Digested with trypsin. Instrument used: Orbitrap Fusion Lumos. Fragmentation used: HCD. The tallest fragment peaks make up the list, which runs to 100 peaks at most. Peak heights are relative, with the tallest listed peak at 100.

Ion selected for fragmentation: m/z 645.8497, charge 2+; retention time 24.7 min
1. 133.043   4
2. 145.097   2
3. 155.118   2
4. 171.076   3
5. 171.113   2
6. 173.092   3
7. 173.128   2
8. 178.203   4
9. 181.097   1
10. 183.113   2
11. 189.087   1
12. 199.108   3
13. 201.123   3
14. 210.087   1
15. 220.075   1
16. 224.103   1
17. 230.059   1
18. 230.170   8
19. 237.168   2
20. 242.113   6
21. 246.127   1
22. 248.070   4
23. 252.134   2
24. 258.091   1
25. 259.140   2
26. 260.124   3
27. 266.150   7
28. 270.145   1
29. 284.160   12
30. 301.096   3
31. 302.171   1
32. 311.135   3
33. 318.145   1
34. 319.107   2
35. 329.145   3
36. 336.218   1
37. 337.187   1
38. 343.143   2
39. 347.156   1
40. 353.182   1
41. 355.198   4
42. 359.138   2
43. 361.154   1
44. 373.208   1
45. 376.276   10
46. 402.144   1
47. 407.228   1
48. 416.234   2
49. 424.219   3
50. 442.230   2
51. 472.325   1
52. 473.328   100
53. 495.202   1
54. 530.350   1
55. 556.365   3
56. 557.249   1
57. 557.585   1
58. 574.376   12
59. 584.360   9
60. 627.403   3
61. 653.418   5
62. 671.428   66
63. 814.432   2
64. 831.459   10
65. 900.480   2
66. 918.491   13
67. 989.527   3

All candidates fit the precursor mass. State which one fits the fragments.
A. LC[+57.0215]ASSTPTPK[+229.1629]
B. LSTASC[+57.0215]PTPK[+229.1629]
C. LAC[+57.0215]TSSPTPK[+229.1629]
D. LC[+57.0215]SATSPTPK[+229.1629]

(B)
Tally of matched b and y ions: 4 for A, 11 for B, 4 for C and 5 for D.

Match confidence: confident
Marked peaks:
473.328  y2+
671.428  y4+
918.491  y6+
574.376  y3+
284.160  b3-H2O+
376.276  y1+
831.459  y5+
230.170  tag ion
242.113  internal-STA-H2O
653.418  y4-H2O+
355.198  b4-H2O+
248.070  internal-SC[+57.0215]
133.043  immonium C(cam)
301.096  internal-ASC[+57.0215]-H2O
201.123  b2+
173.092  internal-TA
989.527  y7+
556.365  y3-H2O+
260.124  internal-STA
171.076  internal-ST-H2O
199.108  internal-PT
171.113  internal-PT-CO
359.138  internal-C[+57.0215]PT
183.113  b2-H2O+
145.097  internal-TA-CO
173.128  a2+
900.480  y6-H2O+
442.230  b5-H2O+
319.107  internal-ASC[+57.0215]
814.432  y5-NH3+
416.234  y5++
230.059  internal-SC[+57.0215]-H2O
302.171  b3+
258.091  internal-C[+57.0215]P
189.087  internal-ST
373.208  b4+
347.156  internal-STAS
407.228  y5-H2O++
220.075  internal-SC[+57.0215]-CO
181.097  internal-PT-H2O